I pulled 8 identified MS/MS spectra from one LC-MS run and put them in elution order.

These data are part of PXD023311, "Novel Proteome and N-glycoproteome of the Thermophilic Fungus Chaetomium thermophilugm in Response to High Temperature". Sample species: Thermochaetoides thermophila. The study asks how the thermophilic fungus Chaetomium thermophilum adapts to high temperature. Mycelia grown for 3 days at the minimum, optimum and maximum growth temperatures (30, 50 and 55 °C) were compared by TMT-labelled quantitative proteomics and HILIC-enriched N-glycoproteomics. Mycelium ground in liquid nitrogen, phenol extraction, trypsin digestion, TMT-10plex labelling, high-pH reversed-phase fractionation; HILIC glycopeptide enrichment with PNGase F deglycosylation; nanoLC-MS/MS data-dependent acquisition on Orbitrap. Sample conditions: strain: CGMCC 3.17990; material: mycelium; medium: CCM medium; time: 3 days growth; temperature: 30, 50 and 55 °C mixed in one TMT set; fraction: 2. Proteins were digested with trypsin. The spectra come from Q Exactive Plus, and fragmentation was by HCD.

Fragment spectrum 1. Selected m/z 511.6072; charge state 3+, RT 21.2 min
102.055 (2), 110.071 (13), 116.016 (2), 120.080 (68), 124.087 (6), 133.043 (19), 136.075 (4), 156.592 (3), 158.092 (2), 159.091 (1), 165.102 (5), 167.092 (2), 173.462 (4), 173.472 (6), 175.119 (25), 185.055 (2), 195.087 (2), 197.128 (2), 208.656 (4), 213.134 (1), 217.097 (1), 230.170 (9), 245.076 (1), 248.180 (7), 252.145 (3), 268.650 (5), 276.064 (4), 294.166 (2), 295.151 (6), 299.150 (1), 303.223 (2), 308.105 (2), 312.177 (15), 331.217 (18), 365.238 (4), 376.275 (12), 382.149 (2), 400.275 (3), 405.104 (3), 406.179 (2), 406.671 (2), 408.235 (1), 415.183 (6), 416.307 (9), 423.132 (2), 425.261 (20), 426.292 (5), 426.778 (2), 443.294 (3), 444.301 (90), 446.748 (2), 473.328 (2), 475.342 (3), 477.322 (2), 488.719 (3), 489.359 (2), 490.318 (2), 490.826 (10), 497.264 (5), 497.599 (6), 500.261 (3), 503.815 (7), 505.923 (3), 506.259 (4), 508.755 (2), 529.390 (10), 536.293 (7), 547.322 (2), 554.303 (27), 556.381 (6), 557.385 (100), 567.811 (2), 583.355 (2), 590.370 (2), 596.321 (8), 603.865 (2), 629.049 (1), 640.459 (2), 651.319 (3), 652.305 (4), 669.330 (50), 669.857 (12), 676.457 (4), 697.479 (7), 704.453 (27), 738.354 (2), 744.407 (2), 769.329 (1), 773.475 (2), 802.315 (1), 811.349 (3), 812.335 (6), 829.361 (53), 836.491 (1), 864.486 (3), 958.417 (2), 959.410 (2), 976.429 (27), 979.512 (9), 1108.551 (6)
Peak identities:
175.119	y1
312.177	y2
156.592	y2^2+
425.261	y3
213.134	y3^2+
554.303	y4
669.330	y5
829.361	y6
415.183	y6^2+
976.429	y7
488.719	y7^2+
331.217	b1
444.301	b2
557.385	b3
704.453	b4
864.486	b5
979.512	b6
1108.551	b7
158.092	y1-NH3
294.166	y2-H2O
295.151	y2-NH3
408.235	y3-NH3
536.293	y4-H2O
268.650	y4-H2O^2+
651.319	y5-H2O
652.305	y5-NH3
811.349	y6-H2O
812.335	y6-NH3
406.179	y6-H2O^2+
406.671	y6-NH3^2+
958.417	y7-H2O
959.410	y7-NH3
426.292	b2-H2O
303.223	a1
416.307	a2
529.390	a3
676.457	a4
836.491	a5
245.076	int. DE
276.064	int. C(cam)D
308.105	int. FC(cam)
405.104	int. C(cam)DE
423.132	int. FC(cam)D
102.055	imm E
110.071	imm H
120.080	imm F
133.043	imm C(cam)
230.170	tag ion
Possible peptides: {"(tmt)-TIIFC(cam)DEIHR": 0.99}
Modifications: a TMT 6/10/11-plex tag on the N-terminus and carbamidomethylation on C5; Chemical formula: C65[13C]4H110N17[15N]O19S; Cleavages seen: 9 of 9

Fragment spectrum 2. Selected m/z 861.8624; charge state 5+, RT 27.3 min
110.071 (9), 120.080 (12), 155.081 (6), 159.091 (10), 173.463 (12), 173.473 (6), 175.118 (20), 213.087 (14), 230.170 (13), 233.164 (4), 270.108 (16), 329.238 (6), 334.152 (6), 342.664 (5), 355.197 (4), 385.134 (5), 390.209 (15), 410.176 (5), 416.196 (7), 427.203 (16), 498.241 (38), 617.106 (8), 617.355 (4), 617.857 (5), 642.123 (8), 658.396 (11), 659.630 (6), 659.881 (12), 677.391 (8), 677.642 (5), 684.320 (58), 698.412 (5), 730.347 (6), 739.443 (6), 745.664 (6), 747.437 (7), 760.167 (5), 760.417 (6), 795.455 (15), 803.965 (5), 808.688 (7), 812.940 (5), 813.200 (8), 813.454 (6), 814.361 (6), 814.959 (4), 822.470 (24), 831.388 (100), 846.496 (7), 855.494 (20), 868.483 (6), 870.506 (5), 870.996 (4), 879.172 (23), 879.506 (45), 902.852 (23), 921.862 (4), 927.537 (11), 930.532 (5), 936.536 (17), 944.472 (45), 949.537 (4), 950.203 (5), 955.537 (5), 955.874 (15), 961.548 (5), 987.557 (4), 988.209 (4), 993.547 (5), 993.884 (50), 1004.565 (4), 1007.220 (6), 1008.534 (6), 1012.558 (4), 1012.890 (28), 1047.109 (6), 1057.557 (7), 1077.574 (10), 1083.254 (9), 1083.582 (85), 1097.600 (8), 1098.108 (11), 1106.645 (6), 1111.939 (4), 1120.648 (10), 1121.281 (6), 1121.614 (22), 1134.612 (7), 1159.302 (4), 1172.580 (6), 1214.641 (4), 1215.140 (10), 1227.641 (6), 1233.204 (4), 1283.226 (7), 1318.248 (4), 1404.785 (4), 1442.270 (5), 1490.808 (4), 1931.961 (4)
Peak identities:
175.118	y1
427.203	y3
498.241	y4
684.320	y5
342.664	y5^2+
831.388	y6
416.196	y6^2+
944.472	y7
1057.557	y8
1172.580	y9
329.238	b1
658.396	b4
795.455	b5
739.443	b9^2+
803.965	b10^2+
868.483	b11^2+
1047.109	b12^2+
698.412	b12^3+
1120.648	b13^2+
747.437	b13^3+
1233.204	b15^2+
822.470	b15^3+
855.494	b16^3+
1318.248	b17^2+
879.172	b17^3+
902.852	b18^3+
936.536	b19^3+
955.537	b20^3+
993.884	b21^3+
1012.890	b22^3+
1083.582	b24^3+
1121.281	b25^3+
410.176	y3-NH3
334.152	y5-NH3^2+
814.361	y6-NH3
155.081	int. GP
213.087	int. PD
270.108	int. DGP
385.134	int. DGPD
110.071	imm H
120.080	imm F
159.091	imm W
230.170	tag ion
879.506	b17^3+ 13C
955.874	b20^3+ 13C
1121.614	b25^3+ 13C
Possible peptides: {"(tmt)-VTVEHPDK(tmt)LEEK(tmt)FPQVAATGDGPDIIFWAHDR": 0.99}
Modifications: a TMT 6/10/11-plex tag on the N-terminus, a TMT 6/10/11-plex tag on K8 and a TMT 6/10/11-plex tag on K12; Chemical formula: C188[13C]12H305N46[15N]3O56; Cleavages seen: 24 of 31

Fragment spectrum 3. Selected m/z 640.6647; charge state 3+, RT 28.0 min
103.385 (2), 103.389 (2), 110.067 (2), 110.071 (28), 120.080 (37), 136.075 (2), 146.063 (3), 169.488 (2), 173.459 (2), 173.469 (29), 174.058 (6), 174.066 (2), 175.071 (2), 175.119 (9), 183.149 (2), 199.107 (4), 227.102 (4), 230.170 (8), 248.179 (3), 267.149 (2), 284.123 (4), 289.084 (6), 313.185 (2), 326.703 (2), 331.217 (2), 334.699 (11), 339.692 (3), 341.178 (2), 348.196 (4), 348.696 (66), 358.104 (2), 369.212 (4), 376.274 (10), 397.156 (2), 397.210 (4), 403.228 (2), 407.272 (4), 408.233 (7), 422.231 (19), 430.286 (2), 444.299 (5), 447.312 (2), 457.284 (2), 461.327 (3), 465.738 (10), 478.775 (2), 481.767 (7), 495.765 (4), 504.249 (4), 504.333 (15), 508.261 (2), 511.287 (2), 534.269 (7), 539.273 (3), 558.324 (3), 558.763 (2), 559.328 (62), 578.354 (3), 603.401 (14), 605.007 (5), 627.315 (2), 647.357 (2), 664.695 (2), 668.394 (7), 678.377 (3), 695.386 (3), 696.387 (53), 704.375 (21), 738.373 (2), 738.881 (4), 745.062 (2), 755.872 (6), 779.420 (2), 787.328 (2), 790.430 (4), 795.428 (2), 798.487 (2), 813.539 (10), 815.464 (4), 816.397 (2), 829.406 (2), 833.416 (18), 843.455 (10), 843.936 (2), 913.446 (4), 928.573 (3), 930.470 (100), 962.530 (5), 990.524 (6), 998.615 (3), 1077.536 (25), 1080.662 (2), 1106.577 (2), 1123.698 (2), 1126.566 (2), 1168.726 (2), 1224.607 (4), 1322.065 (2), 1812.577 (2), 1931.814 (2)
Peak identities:
175.119	y1
403.228	y3
534.269	y4
647.357	y5
704.375	y6
833.416	y7
930.470	y8
465.738	y8^2+
1077.536	y9
539.273	y9^2+
1224.607	y10
331.217	b1
444.299	b2
559.328	b3
696.387	b4
348.696	b4^2+
843.455	b5
422.231	b5^2+
990.524	b6
495.765	b6^2+
816.397	y7-NH3
913.446	y8-NH3
678.377	b4-H2O
339.692	b4-H2O^2+
668.394	a4
815.464	a5
962.530	a6
199.107	int. PE-CO
227.102	int. PE
284.123	int. PEG
397.210	int. PEGI
627.315	int. PEGIMV
110.071	imm H
120.080	imm F
230.170	tag ion
Possible peptides: {"(tmt)-TIDHFFPEGIMVER": 0.99}
Modifications: a TMT 6/10/11-plex tag on the N-terminus; Chemical formula: C85[13C]4H135N20[15N]O24S; Cleavages seen: 12 of 13

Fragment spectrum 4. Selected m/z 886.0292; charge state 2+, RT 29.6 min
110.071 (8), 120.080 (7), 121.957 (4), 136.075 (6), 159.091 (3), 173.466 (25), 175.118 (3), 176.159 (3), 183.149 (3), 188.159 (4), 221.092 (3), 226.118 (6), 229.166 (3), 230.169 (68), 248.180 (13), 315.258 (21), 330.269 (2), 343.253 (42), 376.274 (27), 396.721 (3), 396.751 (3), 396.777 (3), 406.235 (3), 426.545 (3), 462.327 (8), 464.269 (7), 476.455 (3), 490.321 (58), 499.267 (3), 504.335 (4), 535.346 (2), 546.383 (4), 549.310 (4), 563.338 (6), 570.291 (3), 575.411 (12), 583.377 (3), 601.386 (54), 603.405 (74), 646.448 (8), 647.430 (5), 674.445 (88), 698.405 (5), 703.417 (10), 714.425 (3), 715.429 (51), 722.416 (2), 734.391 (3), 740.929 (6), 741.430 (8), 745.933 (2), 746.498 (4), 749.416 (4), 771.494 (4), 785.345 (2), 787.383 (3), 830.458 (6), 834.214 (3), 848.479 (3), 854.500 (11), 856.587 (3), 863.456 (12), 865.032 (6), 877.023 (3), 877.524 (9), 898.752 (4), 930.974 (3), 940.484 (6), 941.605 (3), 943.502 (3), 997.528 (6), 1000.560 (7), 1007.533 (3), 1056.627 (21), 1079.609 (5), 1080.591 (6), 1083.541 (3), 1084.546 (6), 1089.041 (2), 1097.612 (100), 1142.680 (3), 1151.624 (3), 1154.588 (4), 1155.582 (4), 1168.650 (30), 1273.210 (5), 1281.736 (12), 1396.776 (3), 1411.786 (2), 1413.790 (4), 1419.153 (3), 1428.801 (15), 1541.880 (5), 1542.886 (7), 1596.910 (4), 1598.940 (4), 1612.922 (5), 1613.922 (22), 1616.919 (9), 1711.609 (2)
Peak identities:
376.274	y1
504.335	y2
601.386	y3
715.429	y4
830.458	y5
1000.560	y7
1097.612	y8
549.310	y8^2+
1168.650	y9
1281.736	y10
1428.801	y11
343.253	b1
490.321	b2
603.405	b3
674.445	b4
771.494	b5
941.605	b7
1056.627	b8
583.377	y3-H2O
698.405	y4-NH3
1079.609	y8-H2O
1080.591	y8-NH3
1151.624	y9-NH3
1411.786	y11-NH3
315.258	a1
462.327	a2
575.411	a3
646.448	a4
877.023	precursor-H2O^2+
226.118	int. PQ
120.080	imm F
230.169	tag ion
Possible peptides: {"(tmt)-LFLAPIGDNPQK(tmt)": 0.99}
Modifications: a TMT 6/10/11-plex tag on the N-terminus and a TMT 6/10/11-plex tag on K12; Chemical formula: C77[13C]8H137N17[15N]2O21; Cleavages seen: 10 of 11

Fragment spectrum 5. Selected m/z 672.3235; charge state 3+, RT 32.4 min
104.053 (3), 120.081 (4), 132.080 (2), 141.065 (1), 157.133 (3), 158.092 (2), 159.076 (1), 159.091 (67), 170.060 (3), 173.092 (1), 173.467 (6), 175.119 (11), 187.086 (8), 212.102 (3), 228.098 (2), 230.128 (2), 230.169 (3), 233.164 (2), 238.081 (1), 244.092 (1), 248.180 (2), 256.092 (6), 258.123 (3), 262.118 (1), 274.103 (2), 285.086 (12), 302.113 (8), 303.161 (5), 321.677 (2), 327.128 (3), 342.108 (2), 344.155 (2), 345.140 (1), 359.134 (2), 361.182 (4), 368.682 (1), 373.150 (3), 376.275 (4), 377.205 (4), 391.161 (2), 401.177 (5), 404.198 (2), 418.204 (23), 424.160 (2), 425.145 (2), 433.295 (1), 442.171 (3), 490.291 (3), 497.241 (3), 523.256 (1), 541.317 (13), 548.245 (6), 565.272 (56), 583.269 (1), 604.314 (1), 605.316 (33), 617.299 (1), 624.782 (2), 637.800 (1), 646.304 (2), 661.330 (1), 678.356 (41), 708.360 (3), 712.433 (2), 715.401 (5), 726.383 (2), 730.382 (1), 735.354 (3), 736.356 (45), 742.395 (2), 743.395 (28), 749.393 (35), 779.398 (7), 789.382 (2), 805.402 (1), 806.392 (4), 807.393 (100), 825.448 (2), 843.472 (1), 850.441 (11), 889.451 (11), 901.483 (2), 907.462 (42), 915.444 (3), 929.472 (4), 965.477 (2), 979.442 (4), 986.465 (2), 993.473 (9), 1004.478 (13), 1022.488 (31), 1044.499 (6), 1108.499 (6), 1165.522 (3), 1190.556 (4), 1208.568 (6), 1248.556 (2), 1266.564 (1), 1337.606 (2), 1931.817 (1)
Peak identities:
175.119	y1
361.182	y3
418.204	y4
565.272	y5
678.356	y6
749.393	y7
850.441	y8
907.462	y9
1022.488	y10
1208.568	y11
377.205	b1
490.291	b2
605.316	b3
736.356	b4
807.393	b5
993.473	b6
1108.499	b7
1165.522	b8
1266.564	b9
1337.606	b10
158.092	y1-NH3
344.155	y3-NH3
401.177	y4-NH3
548.245	y5-NH3
661.330	y6-NH3
889.451	y9-H2O
1004.478	y10-H2O
1190.556	y11-H2O
541.317	b3-CH4SO
743.395	b5-CH4SO
789.382	b5-H2O
929.472	b6-CH4SO
1044.499	b7-CH4SO
1248.556	b9-H2O
708.360	a4
779.398	a5
965.477	a6
141.065	int. GT-H2O
159.076	int. GT
173.092	int. TA
230.128	int. AW-CO
244.092	int. GGE
256.092	int. DGT-H2O
258.123	int. AW
262.118	int. FGG
274.103	int. DGT
302.113	int. WD
345.140	int. DGTA
359.134	int. WDG
373.150	int. AWD
391.161	int. FGGE
104.053	imm M
120.081	imm F
159.091	imm W
230.169	tag ion
Possible peptides: {"(tmt)-M(ox)LDMAWDGTAIFGGER": 0.99}
Modifications: a TMT 6/10/11-plex tag on the N-terminus and oxidation on M1; Chemical formula: C85[13C]4H136N21[15N]O27S2; Cleavages seen: 14 of 15

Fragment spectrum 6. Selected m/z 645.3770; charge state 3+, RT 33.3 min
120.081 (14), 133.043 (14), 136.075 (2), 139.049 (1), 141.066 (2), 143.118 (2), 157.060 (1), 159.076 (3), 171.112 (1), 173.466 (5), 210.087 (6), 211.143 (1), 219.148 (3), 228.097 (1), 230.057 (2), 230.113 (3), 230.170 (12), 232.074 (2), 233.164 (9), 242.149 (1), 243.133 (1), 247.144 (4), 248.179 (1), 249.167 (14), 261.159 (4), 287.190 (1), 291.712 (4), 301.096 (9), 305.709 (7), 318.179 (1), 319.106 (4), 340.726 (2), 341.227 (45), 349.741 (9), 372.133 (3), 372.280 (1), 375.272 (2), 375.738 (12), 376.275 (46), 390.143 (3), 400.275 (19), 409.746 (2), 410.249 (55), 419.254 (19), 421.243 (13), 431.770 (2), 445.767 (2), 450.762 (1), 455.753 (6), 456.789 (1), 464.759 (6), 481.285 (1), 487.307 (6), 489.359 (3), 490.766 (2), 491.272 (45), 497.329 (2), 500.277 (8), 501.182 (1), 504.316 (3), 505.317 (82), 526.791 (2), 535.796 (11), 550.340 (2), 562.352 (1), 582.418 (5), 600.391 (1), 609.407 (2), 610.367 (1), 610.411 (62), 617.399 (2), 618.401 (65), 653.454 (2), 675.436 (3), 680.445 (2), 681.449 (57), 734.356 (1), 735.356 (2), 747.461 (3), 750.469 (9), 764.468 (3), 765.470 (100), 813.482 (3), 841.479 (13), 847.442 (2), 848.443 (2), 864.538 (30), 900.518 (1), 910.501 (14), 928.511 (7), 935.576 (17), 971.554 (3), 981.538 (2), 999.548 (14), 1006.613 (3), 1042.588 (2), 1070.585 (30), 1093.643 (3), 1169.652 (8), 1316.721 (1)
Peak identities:
376.275	y1
505.317	y2
618.401	y3
765.470	y4
864.538	y5
935.576	y6
1006.613	y7
1093.643	y8
287.190	b1
400.275	b2
497.329	b3
610.411	b4
681.449	b5
841.479	b6
928.511	b7
999.548	b8
1070.585	b9
1169.652	b10
1316.721	b11
487.307	y2-H2O
600.391	y3-H2O
747.461	y4-H2O
910.501	b7-H2O
981.538	b8-H2O
372.280	a2
582.418	a4
653.454	a5
813.482	a6
900.518	a7
971.554	a8
1042.588	a9
141.066	int. SA-H2O
143.118	int. AV-CO
159.076	int. SA
171.112	int. AV
211.143	int. LP
219.148	int. VF-CO
230.113	int. SAA
232.074	int. AC(cam)
233.164	int. FL-CO
242.149	int. AAV
243.133	int. LE
247.144	int. VF
261.159	int. FL
301.096	int. AC(cam)S-H2O
318.179	int. AVF
319.106	int. AC(cam)S
390.143	int. AC(cam)SA
120.081	imm F
133.043	imm C(cam)
230.170	tag ion
Possible peptides: {"(tmt)-GLPIAC(cam)SAAVFLEK(tmt)": 0.99}
Modifications: a TMT 6/10/11-plex tag on the N-terminus, carbamidomethylation on C6 and a TMT 6/10/11-plex tag on K14; Chemical formula: C83[13C]8H150N18[15N]2O23S; Cleavages seen: 13 of 13

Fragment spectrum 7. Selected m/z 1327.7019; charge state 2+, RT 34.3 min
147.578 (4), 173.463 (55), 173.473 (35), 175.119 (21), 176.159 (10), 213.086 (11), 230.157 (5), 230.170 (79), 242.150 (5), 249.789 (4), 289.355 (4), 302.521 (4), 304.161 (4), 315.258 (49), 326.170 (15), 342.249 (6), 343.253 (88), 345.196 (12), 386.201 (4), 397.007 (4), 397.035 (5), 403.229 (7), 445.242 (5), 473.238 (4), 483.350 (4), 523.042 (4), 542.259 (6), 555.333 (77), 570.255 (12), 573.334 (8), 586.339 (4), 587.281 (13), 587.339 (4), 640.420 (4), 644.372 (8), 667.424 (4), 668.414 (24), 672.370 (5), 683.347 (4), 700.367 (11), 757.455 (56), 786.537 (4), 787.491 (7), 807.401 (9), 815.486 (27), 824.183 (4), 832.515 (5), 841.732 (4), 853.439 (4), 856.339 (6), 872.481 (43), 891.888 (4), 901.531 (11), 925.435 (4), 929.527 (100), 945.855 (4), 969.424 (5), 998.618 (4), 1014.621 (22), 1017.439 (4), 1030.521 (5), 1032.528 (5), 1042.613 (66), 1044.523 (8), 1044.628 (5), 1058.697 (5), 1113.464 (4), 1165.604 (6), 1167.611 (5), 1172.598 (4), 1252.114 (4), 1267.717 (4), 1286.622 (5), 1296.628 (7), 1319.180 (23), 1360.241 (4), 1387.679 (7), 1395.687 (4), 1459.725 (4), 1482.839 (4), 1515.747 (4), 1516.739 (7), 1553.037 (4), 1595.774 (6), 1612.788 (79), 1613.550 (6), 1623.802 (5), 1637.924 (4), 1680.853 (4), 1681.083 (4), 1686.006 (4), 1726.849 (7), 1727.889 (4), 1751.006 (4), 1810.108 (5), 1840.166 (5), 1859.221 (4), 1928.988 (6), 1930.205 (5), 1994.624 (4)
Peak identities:
175.119	y1
304.161	y2
403.229	y3
573.334	y5
644.372	y6
757.455	y7
872.481	y8
1044.523	y10
1172.598	y11
1286.622	y12
1387.679	y13
1515.747	y15
1612.788	y16
343.253	b1
555.333	b3
668.414	b4
815.486	b5
929.527	b6
1042.613	b7
1267.717	b10
386.201	y3-NH3
1595.774	y16-NH3
315.258	a1
640.420	a4
787.491	a5
901.531	a6
1014.621	a7
1319.180	precursor-NH3^2+
213.086	int. PD
242.150	int. IAG
326.170	int. PDL
473.238	int. PDLF
587.281	int. PDLFN
700.367	int. PDLFNI
230.170	tag ion
1516.739	y15 13C
Possible peptides: {"(tmt)-LPDLFNIPGATNQGDDIAGIVER": 0.99}
Modifications: a TMT 6/10/11-plex tag on the N-terminus; Chemical formula: C114[13C]4H189N30[15N]O38; Cleavages seen: 18 of 22

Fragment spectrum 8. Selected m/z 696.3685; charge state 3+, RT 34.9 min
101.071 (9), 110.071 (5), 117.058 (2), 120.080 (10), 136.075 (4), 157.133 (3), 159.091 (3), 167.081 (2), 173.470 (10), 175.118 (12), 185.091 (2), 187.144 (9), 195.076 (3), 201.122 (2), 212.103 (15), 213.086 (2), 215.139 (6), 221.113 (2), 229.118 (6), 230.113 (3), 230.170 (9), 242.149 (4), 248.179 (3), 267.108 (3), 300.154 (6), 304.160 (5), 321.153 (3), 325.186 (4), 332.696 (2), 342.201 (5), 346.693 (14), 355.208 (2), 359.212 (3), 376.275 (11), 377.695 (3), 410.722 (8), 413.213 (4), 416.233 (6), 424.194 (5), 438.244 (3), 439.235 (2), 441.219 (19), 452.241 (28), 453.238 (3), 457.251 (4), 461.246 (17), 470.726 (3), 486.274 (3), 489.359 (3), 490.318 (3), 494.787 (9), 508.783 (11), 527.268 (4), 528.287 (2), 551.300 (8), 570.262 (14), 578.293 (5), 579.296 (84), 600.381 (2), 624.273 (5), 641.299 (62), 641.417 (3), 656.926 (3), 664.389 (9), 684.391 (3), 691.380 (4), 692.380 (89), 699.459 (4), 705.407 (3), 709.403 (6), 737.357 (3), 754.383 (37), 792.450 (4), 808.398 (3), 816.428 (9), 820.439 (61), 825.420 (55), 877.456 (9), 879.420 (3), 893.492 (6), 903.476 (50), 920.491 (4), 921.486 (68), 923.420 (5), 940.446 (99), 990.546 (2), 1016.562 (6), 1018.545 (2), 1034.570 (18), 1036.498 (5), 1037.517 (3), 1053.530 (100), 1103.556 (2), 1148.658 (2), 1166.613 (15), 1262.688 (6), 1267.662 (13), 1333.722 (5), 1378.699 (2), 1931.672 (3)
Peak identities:
175.118	y1
304.160	y2
441.219	y3
221.113	y3^2+
570.262	y4
641.299	y5
321.153	y5^2+
754.383	y6
377.695	y6^2+
825.420	y7
413.213	y7^2+
940.446	y8
470.726	y8^2+
1053.530	y9
527.268	y9^2+
1166.613	y10
1267.662	y11
359.212	b1
416.233	b2
579.296	b3
692.380	b4
820.439	b5
921.486	b6
1034.570	b7
1262.688	b9
1333.722	b10
424.194	y3-NH3
624.273	y5-NH3
737.357	y6-NH3
808.398	y7-NH3
923.420	y8-NH3
1036.498	y9-NH3
1378.699	y12-NH3
903.476	b6-H2O
1016.562	b7-H2O
551.300	a3
664.389	a4
893.492	a6
187.144	int. TI-CO
201.122	int. LD-CO
212.103	int. QT-H2O
215.139	int. TI
229.118	int. LD
230.113	int. QT
242.149	int. IQ
267.108	int. EH
300.154	int. LDA
342.201	int. ILD
101.071	imm Q
110.071	imm H
136.075	imm Y
230.170	tag ion
Possible peptides: {"(tmt)-EGYIQTILDAIAEHER": 0.99}
Modifications: a TMT 6/10/11-plex tag on the N-terminus; Chemical formula: C89[13C]4H148N23[15N]O30; Cleavages seen: 15 of 15